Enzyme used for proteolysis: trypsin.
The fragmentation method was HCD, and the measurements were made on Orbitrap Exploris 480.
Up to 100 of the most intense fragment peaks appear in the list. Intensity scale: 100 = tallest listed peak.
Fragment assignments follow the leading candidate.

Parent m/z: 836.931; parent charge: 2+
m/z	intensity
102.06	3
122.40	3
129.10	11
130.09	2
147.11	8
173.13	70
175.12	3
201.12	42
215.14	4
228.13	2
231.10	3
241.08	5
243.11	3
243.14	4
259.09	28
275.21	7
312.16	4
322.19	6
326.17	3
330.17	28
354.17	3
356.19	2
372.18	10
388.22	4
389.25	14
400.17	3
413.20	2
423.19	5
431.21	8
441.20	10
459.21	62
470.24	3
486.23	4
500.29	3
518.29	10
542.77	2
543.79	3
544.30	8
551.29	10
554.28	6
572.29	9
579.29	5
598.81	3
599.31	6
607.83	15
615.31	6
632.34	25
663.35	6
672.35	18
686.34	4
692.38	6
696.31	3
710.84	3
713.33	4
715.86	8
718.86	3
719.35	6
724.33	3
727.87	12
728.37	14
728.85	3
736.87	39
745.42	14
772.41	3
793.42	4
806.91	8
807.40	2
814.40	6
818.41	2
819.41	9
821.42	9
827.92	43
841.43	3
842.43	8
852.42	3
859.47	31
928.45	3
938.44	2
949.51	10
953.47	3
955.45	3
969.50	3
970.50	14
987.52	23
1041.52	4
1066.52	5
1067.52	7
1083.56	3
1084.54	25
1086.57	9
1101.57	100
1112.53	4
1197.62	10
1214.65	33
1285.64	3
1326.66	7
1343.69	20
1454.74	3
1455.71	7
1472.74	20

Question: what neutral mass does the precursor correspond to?
1671.847 Da, i.e. (m/z − 1.00728) × 2.

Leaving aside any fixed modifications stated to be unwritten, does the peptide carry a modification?
No, nothing to report.

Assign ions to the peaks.
immonium E = 102.06, y1-H2O = 129.10, y1-NH3 = 130.09, y1 = 147.11, a2 = 173.13, b2 = 201.12, internal IN = 228.13, internal EE-CO = 231.10, internal EE-H2O = 241.08, internal NQ = 243.11, internal EE = 259.09, y2 = 275.21, b3-H2O = 312.16, b3 = 330.17, internal IEE-H2O = 354.17, internal INQ = 356.19, internal IEE = 372.18, y3 = 389.25, a4 = 431.21, b4-H2O = 441.20, b4 = 459.21, internal INQN = 470.24, y4-H2O = 500.29, y4 = 518.29, y9-NH3 2+ = 542.77, a5 = 544.30, y9 2+ = 551.29, b5-H2O = 554.28, b5 = 572.29, y10-NH3 2+ = 599.31, y10 2+ = 607.83, y5-NH3 = 615.31, y5 = 632.34, y11-H2O 2+ = 663.35, y11 2+ = 672.35, b6 = 686.34, y12-H2O 2+ = 727.87, y12-NH3 2+ = 728.37, y12 2+ = 736.87, y6 = 745.42, b7 = 814.40, prec-H2O 2+ = 827.92, y7-NH3 = 842.43, y7 = 859.47, y8-NH3 = 970.50, y8 = 987.52, b9 = 1041.52, y9-H2O = 1083.56, y9-NH3 = 1084.54, y9 = 1101.57, y10-NH3 = 1197.62, y10 = 1214.65, y11-NH3 = 1326.66, y11 = 1343.69, y12-H2O = 1454.74, y12-NH3 = 1455.71, y12 = 1472.74

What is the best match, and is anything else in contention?
SIEEINQNLNENKK (firm, 99%)
Likely also present: ELSEQHKELGAEFR, charge 2, m/z 836.92; its peaks: y1 = 175.12, y2 = 322.19, y5 = 579.29, y6 = 692.38, b6 = 724.33, y7 = 821.42, b7 = 852.42, y8 = 949.51, y9 = 1086.57